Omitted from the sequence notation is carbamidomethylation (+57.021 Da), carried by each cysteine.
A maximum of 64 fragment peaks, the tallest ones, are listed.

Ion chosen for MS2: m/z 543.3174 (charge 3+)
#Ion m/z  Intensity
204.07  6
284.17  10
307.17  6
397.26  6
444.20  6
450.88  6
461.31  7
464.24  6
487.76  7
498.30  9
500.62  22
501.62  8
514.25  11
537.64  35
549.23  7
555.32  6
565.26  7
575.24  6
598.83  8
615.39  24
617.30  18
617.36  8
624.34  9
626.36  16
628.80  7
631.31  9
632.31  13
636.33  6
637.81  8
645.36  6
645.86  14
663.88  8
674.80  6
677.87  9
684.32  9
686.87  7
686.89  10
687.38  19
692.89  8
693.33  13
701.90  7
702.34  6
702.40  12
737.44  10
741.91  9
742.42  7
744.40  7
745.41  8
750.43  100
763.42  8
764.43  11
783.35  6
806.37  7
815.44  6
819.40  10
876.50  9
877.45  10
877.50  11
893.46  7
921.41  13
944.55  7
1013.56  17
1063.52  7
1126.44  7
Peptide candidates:
1. KPLYLHLHQTLHK, probability 0.99
PTMs: none
Elemental formula: C77H122N22O17
Cleavages seen: 10 of 12
From protein: Axin interactor, dorsalization-associated protein (AIDA, Q96BJ3)
Position in protein: 293-305
Taxon: Homo sapiens
Neutral mass: 1626.930 Da
Fragment ions: {"750.43": "y12^2", "537.64": "p-NH3^3", "615.39": "b5", "500.62": "y12^3", "1013.56": "y8", "626.36": "y5", "702.40": "y11^2+i", "284.17": "y2", "624.34": "int. PLYLH", "498.30": "y4", "876.50": "y7", "741.91": "y12-NH3^2", "692.89": "y11-H2O^2", "745.41": "y6-H2O", "763.42": "y6", "663.88": "b11-H2O^2", "701.90": "y11^2", "555.32": "y9-NH3^2", "645.36": "y10^2", "397.26": "y3"}

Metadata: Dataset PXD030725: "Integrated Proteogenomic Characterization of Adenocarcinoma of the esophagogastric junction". The sample derives from Homo sapiens. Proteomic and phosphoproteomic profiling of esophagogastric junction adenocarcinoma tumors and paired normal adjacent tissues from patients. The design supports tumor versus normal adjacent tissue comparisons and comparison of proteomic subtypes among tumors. Sample details: material: esophagogastric junction tissue. Peptides were produced with trypsin as the protease. The peptides were measured on autoflex.